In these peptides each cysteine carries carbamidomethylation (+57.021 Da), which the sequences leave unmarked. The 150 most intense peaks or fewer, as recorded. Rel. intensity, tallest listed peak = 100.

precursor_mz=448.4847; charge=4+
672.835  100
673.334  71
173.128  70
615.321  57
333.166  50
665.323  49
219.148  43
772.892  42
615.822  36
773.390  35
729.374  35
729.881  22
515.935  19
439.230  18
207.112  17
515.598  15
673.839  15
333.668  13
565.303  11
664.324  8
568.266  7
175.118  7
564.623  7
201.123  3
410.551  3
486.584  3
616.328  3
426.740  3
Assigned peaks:
* 175.118 = y(1) +R
* 439.230 = y(3) +TY
* 568.266 = y(4) +E
* 665.323 = y(5) +P
* 333.166 = y(5) 2+
* 615.321 = y(10) 2+
* 410.551 = y(10) 3+
* 672.835 = y(11) 2+ +D
* 729.374 = y(12) 2+ +L
* 486.584 = y(12) 3+
* 772.892 = y(13) 2+ +S
* 515.598 = y(13) 3+
* 564.623 = y(14) 3+ +F
* 664.324 = y(11)-NH3 2+
* 219.148 = a(2)
* 173.128 = int(SL-CO)
* 201.123 = int(SL)
* 333.668 = y(5) 2+ iso1
* 515.935 = y(13) 3+ iso1
* 615.822 = y(10) 2+ iso1
* 616.328 = y(10) 2+ iso2
* 673.334 = y(11) 2+ iso1
* 673.839 = y(11) 2+ iso2
* 729.881 = y(12) 2+ iso1
* 773.390 = y(13) 2+ iso1
Best hit: VFSLDTGRLHPETYR
How sure: 0.99
Formula: C80H123N23O24
Intensity explained: 96%
Bonds covered: 9 of 14
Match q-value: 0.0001
Organism: Pseudomonas putida
Observed mass: 1789.910 Da
Order not shown by the fragments: T6-H10, T13-Y14

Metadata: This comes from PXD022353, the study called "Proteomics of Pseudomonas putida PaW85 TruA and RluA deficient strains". Sample source (organism): Pseudomonas putida KT2440. The sample: strain: PaW85 (KT2440 isogenic); material: whole cells; genotype: rluA deletion; medium: M9 glucose + casamino acids; time: mid-log phase. Digestion: trypsin. Instrument | LTQ Orbitrap XL.